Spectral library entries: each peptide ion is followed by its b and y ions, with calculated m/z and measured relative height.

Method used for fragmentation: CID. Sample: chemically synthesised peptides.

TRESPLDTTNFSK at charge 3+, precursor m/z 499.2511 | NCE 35
147.113   10 = y1+; 191.110   1 = y3++;
194.103   3 = b3++; 234.145   94 = y2+;
248.132   3 = y4++; 258.156   28 = b2+;
286.145   558 = b5++; 298.656   31 = y5++;
342.687   999 = b6++; 349.179   226 = y6++;
381.213   63 = y3+; 387.199   10 = b3+;
400.201   781 = b7++; 406.693   313 = y7++;
450.725   513 = b8++; 463.235   22 = y8++;
474.231   221 = b4+; 495.256   61 = y4+;
501.249   1 = b9++; 511.761   19 = y9++;
558.270   48 = b10++; 571.283   28 = b5+;
596.304   300 = y5+; 619.799   16 = y11++;
631.804   122 = b11++; 675.320   177 = b12++;
684.367   364 = b6+; 697.352   376 = y6+;
799.394   129 = b7+; 812.378   431 = y7+;
900.442   15 = b8+; 925.463   18 = y8+;
1001.490   1 = b9+

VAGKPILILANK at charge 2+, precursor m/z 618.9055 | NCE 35
228.134   6 = b3+; 261.156   29 = y2+;
332.193   27 = y3+; 336.226   1 = y6++;
340.229   11 = b7++; 356.229   49 = b4+;
396.771   6 = b8++; 441.295   26 = y8++;
445.277   60 = y4+; 453.282   43 = b5+;
453.313   43 = b9++; 505.342   25 = y9++;
533.853   94 = y10++; 545.853   4 = b11++;
558.361   33 = y5+; 566.366   20 = b6+;
569.371   95 = y11++; 671.445   31 = y6+;
679.450   30 = b7+; 784.529   16 = y7+;
792.534   79 = b8+; 881.582   999 = y8+;
905.618   48 = b9+; 976.655   56 = b10+;
1009.677   4 = y9+; 1066.698   39 = y10+;
1090.698   27 = b11+; 1137.735   3 = y11+

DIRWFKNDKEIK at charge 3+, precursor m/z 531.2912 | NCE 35
193.113   1 = b3++; 195.123   3 = y3++;
229.118   35 = b2+; 259.171   7 = y4++;
260.197   403 = y2+; 286.153   7 = b4++;
316.684   9 = y5++; 373.706   82 = y6++;
385.219   87 = b3+; 389.239   34 = y3+;
423.735   68 = b6++; 437.753   23 = y7++;
480.756   142 = b7++; 511.287   87 = y8++;
517.334   131 = y4+; 538.270   37 = b8++;
571.299   33 = b4+; 602.317   173 = b9++;
604.327   44 = y9++; 632.361   112 = y5+;
666.838   999 = b10++; 682.378   118 = y10++;
718.367   247 = b5+; 723.380   642 = b11++;
746.404   187 = y6+; 846.462   124 = b6+;
874.499   25 = y7+; 960.505   8 = b7+;
1075.532   14 = b8+; 1203.627   2 = b9+

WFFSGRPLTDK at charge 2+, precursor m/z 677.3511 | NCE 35
262.140   51 = y2+; 287.166   1 = y5++;
334.155   195 = b2+; 363.187   56 = y3+;
365.216   2 = y6++; 391.193   3 = b6++;
393.727   4 = y7++; 437.243   24 = y8++;
476.271   7 = y4+; 481.223   79 = b3+;
496.261   8 = b8++; 510.777   437 = y9++;
546.785   12 = b9++; 568.255   21 = b4+;
573.324   206 = y5+; 584.311   178 = y10++;
604.298   15 = b10++; 625.277   12 = b5+;
729.425   35 = y6+; 781.378   239 = b6+;
786.447   225 = y7+; 873.479   500 = y8+;
878.431   7 = b7+; 991.515   101 = b8+;
1020.547   999 = y9+; 1092.562   70 = b9+;
1167.616   96 = y10+; 1207.589   226 = b10+

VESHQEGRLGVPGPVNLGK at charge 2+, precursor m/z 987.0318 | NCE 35
316.150   1 = b3+; 317.218   8 = y3+;
431.261   38 = y4+; 440.766   1 = y9++;
453.209   11 = b4+; 530.330   4 = y5+;
547.273   3 = b10++; 581.268   22 = b5+;
596.807   5 = b11++; 627.382   43 = y6+;
632.380   13 = y13++; 645.333   3 = b12++;
673.844   7 = b13++; 684.404   26 = y7+;
710.310   50 = b6+; 722.371   5 = b14++;
760.931   25 = y15++; 767.332   9 = b7+;
771.905   34 = b15++; 781.457   720 = y8+;
828.926   101 = b16++; 829.460   101 = y16++;
872.976   352 = y17++; 880.525   37 = y9+;
885.468   123 = b17++; 913.979   100 = b18++;
923.433   119 = b8+; 937.498   79 = y18++;
937.547   79 = y10+; 1036.517   54 = b9+;
1050.631   27 = y11+; 1093.538   65 = b10+;
1192.607   999 = b11+; 1206.732   10 = y12+;
1263.753   97 = y13+; 1289.660   25 = b12+;
1346.681   48 = b13+; 1392.796   57 = y14+;
1443.734   4 = b14+; 1520.854   31 = y15+;
1542.802   68 = b15+; 1656.845   16 = b16+;
1657.913   14 = y16+; 1744.945   1 = y17+;
1769.929   4 = b17+

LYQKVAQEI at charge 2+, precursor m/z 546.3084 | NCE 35
261.145   123 = y2+; 267.158   10 = b4++;
277.155   376 = b2+; 344.205   3 = y6++;
352.211   2 = b6++; 389.203   230 = y3+;
405.213   209 = b3+; 408.235   140 = y7++;
416.240   13 = b7++; 460.240   145 = y4+;
480.761   845 = b8++; 489.766   217 = y8++;
533.308   127 = b4+; 559.309   102 = y5+;
632.377   213 = b5+; 687.404   336 = y6+;
703.414   419 = b6+; 815.462   999 = y7+;
831.472   392 = b7+; 960.515   193 = b8+;
978.525   34 = y8+

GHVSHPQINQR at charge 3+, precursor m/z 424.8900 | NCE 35
152.092   1 = y2++; 175.119   6 = y1+;
195.088   97 = b2+; 209.114   12 = y3++;
259.627   13 = b5++; 294.156   48 = b3+;
303.178   15 = y2+; 308.154   2 = b6++;
329.685   1 = y5++; 372.183   58 = b7++;
378.212   999 = y6++; 381.188   16 = b4+;
417.220   25 = y3+; 446.741   34 = y7++;
485.746   10 = b9++; 490.257   174 = y8++;
518.247   212 = b5+; 530.305   100 = y4+;
539.791   394 = y9++; 608.321   1 = y10++;
615.300   1 = b6+; 658.363   19 = y5+;
743.358   2 = b7+; 755.416   51 = y6+;
856.442   1 = b8+